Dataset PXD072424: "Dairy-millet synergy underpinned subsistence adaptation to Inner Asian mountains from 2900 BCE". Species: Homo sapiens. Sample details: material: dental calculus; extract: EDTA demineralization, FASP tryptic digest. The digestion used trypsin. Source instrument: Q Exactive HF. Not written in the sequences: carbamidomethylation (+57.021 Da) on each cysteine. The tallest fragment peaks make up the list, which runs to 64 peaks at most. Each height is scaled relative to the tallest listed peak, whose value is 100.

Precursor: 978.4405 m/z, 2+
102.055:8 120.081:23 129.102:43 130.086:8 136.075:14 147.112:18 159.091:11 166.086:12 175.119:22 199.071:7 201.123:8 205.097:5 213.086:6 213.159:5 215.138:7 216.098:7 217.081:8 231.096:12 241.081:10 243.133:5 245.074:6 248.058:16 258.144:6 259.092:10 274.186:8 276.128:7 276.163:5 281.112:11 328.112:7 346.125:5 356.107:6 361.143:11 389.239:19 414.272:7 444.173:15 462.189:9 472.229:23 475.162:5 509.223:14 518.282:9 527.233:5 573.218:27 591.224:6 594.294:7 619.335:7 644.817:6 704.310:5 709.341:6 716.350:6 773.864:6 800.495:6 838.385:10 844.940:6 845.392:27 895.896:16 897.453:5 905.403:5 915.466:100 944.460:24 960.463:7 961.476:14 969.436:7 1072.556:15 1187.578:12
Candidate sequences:
#1 WERPFEVKDTEEEDF (very high, 99%)
PTMs: none | Formula: C88H122N20O31 | Precursor mass error: +4.1 ppm | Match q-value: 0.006 | Protein match: Alpha-1-antitrypsin (SERPINA1, P01009) | Organism: Homo sapiens | Observed mass: 1954.866 Da | Specificity: one end was not made by the enzyme | Residues the ladder does not order: W1-R3, P4-F5
Fragment assignments: 166.086 = y1; 281.112 = y2; 472.229 = b3; 716.350 = b5; 845.392 = b6; 944.460 = b7; 1072.556 = b8; 1187.578 = b9; 594.294 = b9^2; 644.817 = b10^2; 709.341 = b11^2; 773.864 = b12^2; 838.385 = b13^2; 895.896 = b14^2; 969.436 = prec-H2O^2; 328.112 = DTE-H2O internal; 346.125 = DTE internal; 475.162 = DTEE internal; 102.055 = Imm-E; 120.081 = Imm-F; 159.091 = Imm-W